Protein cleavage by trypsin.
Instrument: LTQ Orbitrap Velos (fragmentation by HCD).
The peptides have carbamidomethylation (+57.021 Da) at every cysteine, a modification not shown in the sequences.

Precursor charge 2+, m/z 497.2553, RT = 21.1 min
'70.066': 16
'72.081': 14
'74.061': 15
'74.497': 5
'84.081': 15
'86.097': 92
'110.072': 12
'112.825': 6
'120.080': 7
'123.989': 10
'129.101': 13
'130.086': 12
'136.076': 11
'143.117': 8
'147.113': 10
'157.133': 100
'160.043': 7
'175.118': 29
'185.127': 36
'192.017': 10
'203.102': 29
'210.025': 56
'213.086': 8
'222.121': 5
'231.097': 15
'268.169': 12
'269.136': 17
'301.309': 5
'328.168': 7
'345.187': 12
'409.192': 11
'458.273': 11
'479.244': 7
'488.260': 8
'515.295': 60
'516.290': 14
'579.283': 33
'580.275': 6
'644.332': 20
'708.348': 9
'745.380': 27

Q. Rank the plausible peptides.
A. ALTEGLSM(ox)R (confidence 0.95)

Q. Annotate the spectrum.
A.
ion	m/z
imm(T)	74.061
imm(L/I)	86.097
a2	157.133
y1	175.118
b2	185.127
internal TE-CO	203.102
internal TE-H2O	213.086
internal TE	231.097
b3-H2O	268.169
y3-CH4SO	345.187
y3	409.192
y5	579.283
y6-CH4SO	644.332
y6	708.348
y7-CH4SO	745.380

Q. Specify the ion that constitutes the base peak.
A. m/z: 157.133 | Ion: a2 | Description: the first 2 residues (AL), charge 1+, minus CO

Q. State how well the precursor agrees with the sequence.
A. Since the calculated m/z is 497.2553, the error works out to 0.0 ppm.

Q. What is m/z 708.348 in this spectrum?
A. m/z 708.348 is due to y6, that is, the last 6 residues (EGLSMR), charge 1+.

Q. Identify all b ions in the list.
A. b2.